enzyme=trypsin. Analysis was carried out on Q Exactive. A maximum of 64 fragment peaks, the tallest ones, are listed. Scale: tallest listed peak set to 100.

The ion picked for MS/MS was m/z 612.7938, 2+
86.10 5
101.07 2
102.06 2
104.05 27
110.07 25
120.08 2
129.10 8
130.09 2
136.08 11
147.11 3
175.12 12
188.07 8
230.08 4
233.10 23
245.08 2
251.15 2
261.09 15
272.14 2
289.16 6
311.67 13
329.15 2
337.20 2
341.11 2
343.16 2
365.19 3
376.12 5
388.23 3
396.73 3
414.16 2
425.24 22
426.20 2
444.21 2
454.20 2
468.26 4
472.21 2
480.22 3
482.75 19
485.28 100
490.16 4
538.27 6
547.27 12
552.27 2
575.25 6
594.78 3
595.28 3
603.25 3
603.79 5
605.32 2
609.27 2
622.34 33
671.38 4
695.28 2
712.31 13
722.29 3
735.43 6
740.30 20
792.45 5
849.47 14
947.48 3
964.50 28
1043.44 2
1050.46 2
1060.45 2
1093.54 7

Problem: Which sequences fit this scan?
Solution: MEN(deam)GGLHPVNR (prob. 99%)

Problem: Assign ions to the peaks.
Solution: imm(L/I) at 86.10, imm(E) at 102.06, imm(M) at 104.05, imm(H) at 110.07, y1 at 175.12, internal N(deam)GG at 230.08, a2 at 233.10, internal EN(deam) at 245.08, internal LH at 251.15, b2 at 261.09, y2-NH3 at 272.14, y2 at 289.16, y5++ at 311.67, internal N(deam)GGL at 343.16, internal GGLH at 365.19, b3 at 376.12, y3 at 388.23, y7++ at 396.73, y8++ at 425.24, y4-NH3 at 468.26, y9++ at 482.75, y4 at 485.28, b5 at 490.16, y10-H2O++ at 538.27, y10++ at 547.27, a6 at 575.25, b6 at 603.25, p-H2O++ at 603.79, y5 at 622.34, a7 at 712.31, b7-H2O at 722.29, y6 at 735.43, b7 at 740.30, y7 at 792.45, y8 at 849.47, y9-NH3 at 947.48, y9 at 964.50, b10 at 1050.46, y10 at 1093.54